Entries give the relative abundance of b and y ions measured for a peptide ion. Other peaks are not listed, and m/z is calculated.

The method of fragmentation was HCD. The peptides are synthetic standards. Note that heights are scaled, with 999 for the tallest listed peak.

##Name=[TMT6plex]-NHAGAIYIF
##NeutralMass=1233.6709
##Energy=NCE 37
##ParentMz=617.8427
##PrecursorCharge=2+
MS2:
166.086:30 <y1>
279.170:30 <y2>
305.169:430 <b4^2>
340.688:999 <b5^2>
344.213:40 <b1>
397.230:170 <b6^2>
478.761:20 <b7^2>
481.272:110 <b2>
552.309:70 <b3>
680.368:440 <b5>
793.452:210 <b6>
956.515:60 <b7>

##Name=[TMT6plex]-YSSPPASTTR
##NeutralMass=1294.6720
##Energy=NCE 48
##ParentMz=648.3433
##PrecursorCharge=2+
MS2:
175.119:809 <y1>
276.167:140 <y2>
377.214:30 <y3>
393.234:390 <b1>
464.246:70 <y4>
480.266:420 <b2>
535.283:30 <y5>
567.298:999 <b3>
632.336:110 <y6>
729.389:150 <y7>
816.421:30 <y8>
832.440:40 <b6>
903.453:60 <y9>

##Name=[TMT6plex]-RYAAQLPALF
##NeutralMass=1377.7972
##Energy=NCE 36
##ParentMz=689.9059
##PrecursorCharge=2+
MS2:
166.086:100 <y1>
279.170:190 <y2>
386.271:50 <b1>
410.237:649 <b5^2>
447.260:140 <y4>
466.779:649 <b6^2>
515.306:769 <b7^2>
549.335:10 <b2>
550.824:999 <b8^2>
560.344:20 <y5>
607.366:150 <b9^2>
620.372:40 <b3>
691.409:130 <b4>
819.467:659 <b5>
932.552:569 <b6>
1029.604:30 <b7>
1100.641:320 <b8>
1213.725:30 <b9>

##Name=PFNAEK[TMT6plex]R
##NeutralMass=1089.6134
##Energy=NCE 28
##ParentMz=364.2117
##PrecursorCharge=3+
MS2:
175.119:30 <y1>
245.128:30 <b2>
266.692:110 <y2^2>
331.213:10 <y3^2>
359.171:10 <b3>
366.732:40 <y4^2>
423.753:470 <y5^2>
497.288:999 <y6^2>

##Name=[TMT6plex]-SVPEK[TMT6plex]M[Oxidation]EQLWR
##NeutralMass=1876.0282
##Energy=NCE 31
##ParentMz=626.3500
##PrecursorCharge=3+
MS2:
175.119:963 <y1>
317.202:357 <b1>
361.198:125 <y2>
416.271:731 <b2>
474.282:54 <y3>
500.316:268 <b5^2>
573.833:178 <b6^2>
602.341:518 <y4>
618.342:375 <y7^2>
638.355:518 <b7^2>
642.366:357 <b4>
702.384:589 <b8^2>
731.383:731 <y5>
758.926:999 <b9^2>
851.966:571 <b10^2>
878.419:54 <y6>

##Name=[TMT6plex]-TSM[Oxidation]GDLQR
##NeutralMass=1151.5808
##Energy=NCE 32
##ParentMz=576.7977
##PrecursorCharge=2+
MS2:
175.119:360 <y1>
303.178:30 <y2>
331.218:110 <b1>
416.262:999 <y3>
418.250:40 <b2>
531.289:330 <y4>
565.285:30 <b3>
588.310:60 <y5>
622.307:20 <b4>
737.334:559 <b5>
822.377:70 <y7>
850.418:140 <b6>
978.476:120 <b7>

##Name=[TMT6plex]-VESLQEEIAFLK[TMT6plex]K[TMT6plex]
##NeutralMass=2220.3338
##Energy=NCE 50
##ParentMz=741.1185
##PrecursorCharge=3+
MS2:
329.239:500 <b1>
376.276:440 <y1>
423.812:30 <y3^2>
458.281:749 <b2>
497.347:20 <y4^2>
532.865:30 <y5^2>
545.313:999 <b3>
658.397:460 <b4>
733.534:120 <y2>
786.456:390 <b5>
846.618:50 <y3>
915.498:230 <b6>
993.686:30 <y4>
1044.541:250 <b7>
1064.723:40 <y5>
1157.625:30 <b8>
1228.662:30 <b9>

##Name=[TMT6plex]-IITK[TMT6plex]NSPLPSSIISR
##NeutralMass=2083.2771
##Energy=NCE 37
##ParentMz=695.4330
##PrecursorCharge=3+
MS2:
175.119:440 <y1>
262.151:100 <y2>
343.254:539 <b1>
375.235:60 <y3>
380.222:40 <y7^2>
456.338:260 <b2>
457.826:220 <b4^2>
488.319:40 <y4>
514.847:370 <b5^2>
557.386:90 <b3>
558.363:749 <b6^2>
575.351:60 <y5>
606.889:80 <b7^2>
662.383:90 <y6>
663.431:999 <b8^2>
755.474:140 <b10^2>
759.436:739 <y7>
764.456:130 <y12^2>
798.990:320 <b11^2>
814.980:290 <y13^2>
855.532:140 <b12^2>
871.522:490 <y14^2>
872.520:180 <y8>
912.074:60 <b13^2>
955.590:230 <b14^2>
969.573:500 <y9>
1028.687:30 <b5>
1056.605:180 <y10>
1115.719:30 <b6>
1170.648:150 <y11>
1325.856:40 <b8>

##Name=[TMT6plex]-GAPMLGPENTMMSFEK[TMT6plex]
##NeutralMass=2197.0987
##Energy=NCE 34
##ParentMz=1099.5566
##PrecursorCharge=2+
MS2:
287.192:240 <b1>
358.229:999 <b2>
376.276:490 <y1>
455.282:80 <b3>
505.318:220 <y2>
586.322:579 <b4>
652.387:190 <y3>
699.406:589 <b5>
721.846:20 <y10^2>
739.419:350 <y4>
750.357:30 <y11^2>
756.428:400 <b6>
806.899:50 <y12^2>
870.459:240 <y5>
920.946:220 <y14^2>
956.464:40 <y15^2>
982.523:110 <b8>
1001.500:170 <y6>
1096.566:100 <b9>
1102.547:150 <y7>
1197.614:50 <b10>
1216.590:180 <y8>
1328.654:90 <b11>
1345.633:30 <y9>
1442.686:230 <y10>
1459.694:70 <b12>
1499.707:400 <y11>
1546.727:20 <b13>
1612.791:100 <y12>
1840.885:90 <y14>

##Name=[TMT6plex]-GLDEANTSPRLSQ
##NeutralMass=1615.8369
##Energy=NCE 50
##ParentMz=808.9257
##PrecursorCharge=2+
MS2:
147.076:172 <y1>
234.108:149 <y2>
287.192:528 <b1>
400.276:230 <b2>
503.294:11 <y4>
515.303:999 <b3>
600.346:80 <y5>
644.345:551 <b4>
687.378:138 <y6>
715.382:230 <b5>
829.425:172 <b6>
902.469:34 <y8>
930.473:34 <b7>
1102.549:23 <y10>